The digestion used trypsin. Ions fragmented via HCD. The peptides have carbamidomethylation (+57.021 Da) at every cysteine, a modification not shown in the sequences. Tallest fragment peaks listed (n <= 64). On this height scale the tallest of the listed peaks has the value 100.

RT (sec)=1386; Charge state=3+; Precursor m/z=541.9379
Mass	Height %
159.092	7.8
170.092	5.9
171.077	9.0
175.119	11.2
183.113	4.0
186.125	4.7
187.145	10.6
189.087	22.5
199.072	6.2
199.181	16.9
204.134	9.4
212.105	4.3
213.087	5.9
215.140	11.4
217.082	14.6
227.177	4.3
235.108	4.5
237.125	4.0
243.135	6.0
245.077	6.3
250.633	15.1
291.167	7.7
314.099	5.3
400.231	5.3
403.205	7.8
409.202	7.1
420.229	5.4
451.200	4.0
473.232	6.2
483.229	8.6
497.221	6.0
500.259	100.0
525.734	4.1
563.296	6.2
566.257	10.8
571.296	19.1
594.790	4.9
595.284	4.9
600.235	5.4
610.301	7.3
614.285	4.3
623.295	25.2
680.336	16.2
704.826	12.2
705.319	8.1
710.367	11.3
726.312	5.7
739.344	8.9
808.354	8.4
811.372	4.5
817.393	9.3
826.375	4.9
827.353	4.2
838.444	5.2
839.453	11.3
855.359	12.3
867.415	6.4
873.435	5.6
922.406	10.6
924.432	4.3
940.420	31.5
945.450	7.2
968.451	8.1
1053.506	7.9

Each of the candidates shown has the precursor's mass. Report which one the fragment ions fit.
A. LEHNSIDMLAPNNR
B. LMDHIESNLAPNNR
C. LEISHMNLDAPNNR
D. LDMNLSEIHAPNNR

B, which is LMDHIESNLAPNNR. b and y ions matched in the spectrum: 8 for A, 11 for B, 7 for C and 6 for D.

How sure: secure, 99%
Peak assignments: 500.259 is y4 | 940.420 is b8 | 571.296 is y5 | 250.633 is y4++ | 175.119 is y1 | 922.406 is b8-H2O | 739.344 is b6 | 483.229 is y4-NH3 | 1053.506 is b9 | 403.205 is y3 | 610.301 is b5 | 497.221 is b4 | 826.375 is b7